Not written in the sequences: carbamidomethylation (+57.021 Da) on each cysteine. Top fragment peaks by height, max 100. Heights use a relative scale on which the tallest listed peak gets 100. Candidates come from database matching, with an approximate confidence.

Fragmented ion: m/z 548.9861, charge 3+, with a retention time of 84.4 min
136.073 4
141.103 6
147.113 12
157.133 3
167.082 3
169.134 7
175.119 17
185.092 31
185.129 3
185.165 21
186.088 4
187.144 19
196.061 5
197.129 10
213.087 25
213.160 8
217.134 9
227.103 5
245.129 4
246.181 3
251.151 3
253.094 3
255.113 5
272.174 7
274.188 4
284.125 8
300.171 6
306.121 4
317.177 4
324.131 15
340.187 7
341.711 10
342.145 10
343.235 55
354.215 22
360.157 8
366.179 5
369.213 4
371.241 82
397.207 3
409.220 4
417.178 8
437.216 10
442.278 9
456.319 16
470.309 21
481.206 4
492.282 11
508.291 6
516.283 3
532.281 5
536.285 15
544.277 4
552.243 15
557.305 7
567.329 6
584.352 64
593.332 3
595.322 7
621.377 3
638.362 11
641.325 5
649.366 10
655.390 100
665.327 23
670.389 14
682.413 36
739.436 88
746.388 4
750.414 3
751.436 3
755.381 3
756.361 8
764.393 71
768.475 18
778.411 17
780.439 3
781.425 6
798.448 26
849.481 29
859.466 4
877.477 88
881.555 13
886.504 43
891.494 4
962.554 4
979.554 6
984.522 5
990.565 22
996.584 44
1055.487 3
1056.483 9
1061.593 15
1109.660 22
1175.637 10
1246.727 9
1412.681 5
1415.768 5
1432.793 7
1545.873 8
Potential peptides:
  VLADHIDLIANVPVR (confidence 99%)
Precursor error: +0.4 ppm
Peak identities:
internal LA-CO 157.133
internal VP-CO 169.134
y1 175.119
internal LA 185.129
a2 185.165
internal AN 186.088
internal VP 197.129
b2 213.160
internal HI 251.151
internal DH 253.094
y2 274.188
internal ADH 324.131
y3-NH3 354.215
internal DHI 366.179
y3 371.241
internal LADH 437.216
y4 470.309
internal DHID 481.206
a5 508.291
b5 536.285
y5-NH3 567.329
y5 584.352
a6 621.377
y6-NH3 638.362
b6 649.366
y6 655.390
b7-H2O 746.388
b7 764.393
y7 768.475
a8 849.481
b8-H2O 859.466
b8 877.477
y8 881.555
y9-NH3 979.554
b9 990.565
y9 996.584
b10 1061.593
y10 1109.660
b11 1175.637
y11 1246.727
y13-NH3 1415.768
y13 1432.793
y14 1545.873
Further peaks fit a co-eluting peptide: IWQLDGLPR (2+, m/z 549.31): y2 272.174, b2 300.171, y4 442.278, y5 557.305, y6 670.389, y7 798.448, y8 984.522

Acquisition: Conditions of this sample: organism: Cuerna striata; material: spermatostyles (pooled from several males); extract: SDS-PAGE gel slice, in-gel tryptic digest; fraction: gel slice 2. The proteins underwent trypsin digestion. Acquisition was done on Orbitrap Fusion Lumos.